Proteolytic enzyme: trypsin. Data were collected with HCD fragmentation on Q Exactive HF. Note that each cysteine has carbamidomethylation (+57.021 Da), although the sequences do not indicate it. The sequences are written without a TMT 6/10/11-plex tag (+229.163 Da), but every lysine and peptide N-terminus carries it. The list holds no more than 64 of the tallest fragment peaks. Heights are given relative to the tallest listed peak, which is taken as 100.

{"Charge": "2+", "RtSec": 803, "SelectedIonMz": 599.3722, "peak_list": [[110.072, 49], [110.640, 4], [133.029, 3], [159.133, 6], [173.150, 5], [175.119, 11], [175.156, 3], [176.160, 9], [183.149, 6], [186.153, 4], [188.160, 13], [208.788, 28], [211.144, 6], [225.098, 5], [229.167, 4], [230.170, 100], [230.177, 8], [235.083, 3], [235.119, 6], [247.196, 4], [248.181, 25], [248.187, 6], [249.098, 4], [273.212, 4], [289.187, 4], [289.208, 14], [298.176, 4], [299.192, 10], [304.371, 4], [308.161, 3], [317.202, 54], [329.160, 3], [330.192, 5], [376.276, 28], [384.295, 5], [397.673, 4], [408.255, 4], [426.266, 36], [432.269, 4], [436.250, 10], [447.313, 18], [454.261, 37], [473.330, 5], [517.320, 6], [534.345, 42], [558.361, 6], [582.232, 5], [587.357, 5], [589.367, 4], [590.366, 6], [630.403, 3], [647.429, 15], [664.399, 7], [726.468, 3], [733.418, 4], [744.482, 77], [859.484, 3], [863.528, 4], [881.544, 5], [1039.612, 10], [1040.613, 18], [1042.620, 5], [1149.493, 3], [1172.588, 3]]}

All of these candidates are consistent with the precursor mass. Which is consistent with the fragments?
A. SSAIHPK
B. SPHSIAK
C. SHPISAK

C, i.e. SHPISAK.

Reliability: 0.99
Marked peaks: intact tag 230.17, y5 744.48, b1 317.20, imm(H) 110.07, y3 534.35, b2 454.26, a2 426.27, y1 376.28, y2 447.31, y4 647.43, a1 289.21, b2-H2O 436.25, b4 664.40, PI-CO internal 183.15, HP internal 235.12, parent-H2O++ 590.37, y3-NH3 517.32, PI internal 211.14, y6 881.54, y6-H2O++ 432.27, PIS internal 298.18, b5-H2O 733.42, y6-H2O 863.53, y5-H2O 726.47, y4-NH3 630.40